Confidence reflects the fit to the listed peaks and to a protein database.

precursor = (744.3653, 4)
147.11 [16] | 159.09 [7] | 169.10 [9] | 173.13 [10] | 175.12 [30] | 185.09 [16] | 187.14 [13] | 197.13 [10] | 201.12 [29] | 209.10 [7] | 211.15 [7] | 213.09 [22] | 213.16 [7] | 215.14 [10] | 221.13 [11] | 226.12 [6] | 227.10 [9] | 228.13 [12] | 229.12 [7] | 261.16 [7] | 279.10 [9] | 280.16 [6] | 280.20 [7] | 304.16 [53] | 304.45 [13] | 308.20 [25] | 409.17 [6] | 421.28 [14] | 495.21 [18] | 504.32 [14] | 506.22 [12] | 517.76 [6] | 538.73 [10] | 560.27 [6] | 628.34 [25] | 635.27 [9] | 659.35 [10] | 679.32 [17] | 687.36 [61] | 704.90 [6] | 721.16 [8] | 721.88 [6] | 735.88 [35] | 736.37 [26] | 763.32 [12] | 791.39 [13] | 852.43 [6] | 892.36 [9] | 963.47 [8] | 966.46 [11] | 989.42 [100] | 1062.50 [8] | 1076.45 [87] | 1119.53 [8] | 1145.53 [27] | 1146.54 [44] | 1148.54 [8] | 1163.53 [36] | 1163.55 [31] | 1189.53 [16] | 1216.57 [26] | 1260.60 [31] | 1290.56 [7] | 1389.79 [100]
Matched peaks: 989.42 -> y(8)+ | 1076.45 -> y(9)+ | 687.36 -> b(6)+ | 304.16 -> y(2)+ | 735.88 -> b(13)++ | 1163.55 -> b(10)+ | 1260.60 -> b(11)+ | 175.12 -> y(1)+ | 201.12 -> int. IS | 1145.53 -> b(10)-H2O+ | 308.20 -> int. PPL | 213.09 -> int. PD | 495.21 -> y(8)++ | 679.32 -> b(12)++ | 1189.53 -> y(10)+ | 185.09 -> int. SP | 421.28 -> int. PPLL | 187.14 -> int. LT-CO | 763.32 -> y(6)+ | 506.22 -> y(4)+ | 173.13 -> int. IS-CO | 538.73 -> y(9)++ | 215.14 -> int. LT | 197.13 -> int. LT-H2O | 279.10 -> int. DY | 227.10 -> int. PE | 635.27 -> y(5)+ | 892.36 -> y(7)+ | 1062.50 -> b(9)+ | 209.10 -> b(2)+ | 229.12 -> int. LD | 211.15 -> int. IP
Match: AHLDHIPDYTPPLLTTISPEQESDER
Est. probability: 99%
Calculated monoisotopic mass: 2973.4356 Da
Mass error: -1.2 ppm
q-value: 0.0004
From protein: CLK4-associating serine/arginine rich protein (CLASRP, Q8N2M8)

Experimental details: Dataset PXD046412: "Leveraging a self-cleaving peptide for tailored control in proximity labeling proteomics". Derived from Homo sapiens. Conditions of this sample: material: cells; extract: streptavidin pull-down of biotinylated proteins. Digestion enzyme: trypsin. Instrument | Q Exactive HF. Fragment m/z values are singly charged equivalents where a charge could be assigned, and as recorded otherwise.